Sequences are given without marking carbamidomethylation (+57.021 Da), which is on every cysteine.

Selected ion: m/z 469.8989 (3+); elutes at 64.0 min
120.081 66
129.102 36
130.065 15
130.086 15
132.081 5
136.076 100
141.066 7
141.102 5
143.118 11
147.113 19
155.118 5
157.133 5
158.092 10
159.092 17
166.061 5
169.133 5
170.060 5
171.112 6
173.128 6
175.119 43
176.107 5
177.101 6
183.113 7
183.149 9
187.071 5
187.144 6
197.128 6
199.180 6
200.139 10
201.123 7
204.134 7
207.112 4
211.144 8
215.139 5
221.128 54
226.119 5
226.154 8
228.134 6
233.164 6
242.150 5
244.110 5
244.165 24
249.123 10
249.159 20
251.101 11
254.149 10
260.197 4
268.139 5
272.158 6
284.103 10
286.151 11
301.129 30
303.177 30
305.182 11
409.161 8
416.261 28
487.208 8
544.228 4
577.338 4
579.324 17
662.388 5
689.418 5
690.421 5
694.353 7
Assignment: YHWGVADYLQR
Match probability: 99%
Elemental formula: C66H90N18O17 | Theoretical neutral mass: 1406.6731 Da | Cleavages seen: 8 of 10 | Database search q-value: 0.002
Peak identities:
imm(Y)	136.076
y1-NH3+	158.092
imm(W)	159.092
y1+	175.119
GVA internal	228.134
b3++	244.110
y2-NH3+	286.151
b2+	301.129
y2+	303.177
y3+	416.261
b3+	487.208
b4+	544.228
y4+	579.324
y5+	694.353

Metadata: Long-term metaproteomics, resolved with metagenomes, was combined with ex situ kinetic tests to study the ecophysiology of a nitrous oxide (N2O)-emitting wastewater treatment plant community across seasons. The aim was to find the environmental and operational triggers of nitrification imbalance that lead to N2O emissions. Runs are activated sludge biomass samples collected over time. The sample: organism: wastewater treatment plant microbial community; extract: total protein, tryptic peptides. Proteins were subjected to digestion with trypsin. Acquisition details: instrument Q Exactive Plus, fragmentation HCD.